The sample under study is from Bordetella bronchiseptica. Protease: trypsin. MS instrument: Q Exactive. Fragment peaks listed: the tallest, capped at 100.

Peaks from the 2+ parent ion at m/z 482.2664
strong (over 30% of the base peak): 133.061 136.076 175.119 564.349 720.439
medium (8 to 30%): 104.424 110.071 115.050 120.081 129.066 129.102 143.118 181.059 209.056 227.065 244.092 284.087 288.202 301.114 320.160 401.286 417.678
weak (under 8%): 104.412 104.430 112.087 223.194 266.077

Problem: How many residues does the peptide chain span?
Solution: Length: 8 residues.

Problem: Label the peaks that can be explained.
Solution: 112.09 -> Imm-R-17, 136.08 -> Imm-Y, 175.12 -> y1, 227.07 -> b2-17, 244.09 -> b2, 284.09 -> b3-17, 288.20 -> y2, 301.11 -> b3, 320.16 -> internal-GVY, 401.29 -> y3, 564.35 -> y4, 720.44 -> y6

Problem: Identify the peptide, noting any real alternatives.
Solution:
  DQGVYLLR [secure]

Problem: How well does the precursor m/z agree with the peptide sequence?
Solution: With a calculated m/z of 482.2665, the error comes to -0.3 ppm.